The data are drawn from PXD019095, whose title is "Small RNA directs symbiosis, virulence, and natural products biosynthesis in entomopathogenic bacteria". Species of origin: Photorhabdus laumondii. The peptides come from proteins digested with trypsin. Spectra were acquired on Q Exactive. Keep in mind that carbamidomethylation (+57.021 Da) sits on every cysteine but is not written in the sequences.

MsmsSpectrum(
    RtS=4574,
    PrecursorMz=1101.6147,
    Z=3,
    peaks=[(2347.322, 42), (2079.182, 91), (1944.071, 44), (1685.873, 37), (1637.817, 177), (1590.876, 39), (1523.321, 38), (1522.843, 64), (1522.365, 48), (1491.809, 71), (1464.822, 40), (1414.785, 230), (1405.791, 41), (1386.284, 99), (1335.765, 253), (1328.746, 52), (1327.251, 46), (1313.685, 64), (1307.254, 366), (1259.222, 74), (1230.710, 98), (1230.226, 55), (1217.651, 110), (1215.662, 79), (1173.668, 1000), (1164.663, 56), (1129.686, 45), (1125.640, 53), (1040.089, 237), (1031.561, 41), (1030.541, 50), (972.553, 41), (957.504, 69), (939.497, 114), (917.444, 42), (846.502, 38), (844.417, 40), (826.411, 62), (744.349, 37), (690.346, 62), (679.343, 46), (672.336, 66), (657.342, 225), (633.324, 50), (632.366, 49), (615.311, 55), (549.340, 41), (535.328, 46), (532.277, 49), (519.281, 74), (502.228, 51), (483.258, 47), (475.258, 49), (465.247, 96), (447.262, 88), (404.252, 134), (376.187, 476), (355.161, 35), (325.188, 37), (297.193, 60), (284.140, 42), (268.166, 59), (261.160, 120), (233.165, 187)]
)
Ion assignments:
y4	404.252
y5 +D	519.281
y6 +L	632.366
y8 +TL	846.502
y11 +SHF	1217.651
y19	2079.182
y19^2+	1040.089
y22^2+ +PGI	1173.668
y23^2+ +L	1230.226
y25^2+ +PG	1307.254
y26^2+ +G	1335.765
y27^2+ +T	1386.284
y28^2+ +G	1414.785
b2 +FI	261.160
b3 +D	376.187
b4 +V	475.258
b5 +G	532.277
b6 +T	633.324
b7 +G	690.346
b9 +PG	844.417
b10 +L	957.504
y19-NH3^2+	1031.561
y22-H2O^2+	1164.663
y28-H2O^2+	1405.791
b6-H2O	615.311
b7-H2O	672.336
b9-H2O	826.411
b10-H2O	939.497
b26-H2O^2+	1327.251
a2	233.165
a4	447.262
int PGL	268.166
int GPGL	325.188
int PGLPGI	535.328
int PGIPLA	549.340
y23^2+ isotope	1230.710
Best candidate: FIDVGTGPGLPGIPLAIVRPDSHFTLLDSLGK [0.90]
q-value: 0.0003
Source protein: Ribosomal RNA small subunit methyltransferase G (rsmG, Q7NA87)
Residues: 69-100
Organism: Photorhabdus laumondii
Residues the ladder does not order: F1-I2, P8-G9, P11-I13, P14-D21, S22-F24, T25-L26, S29-K32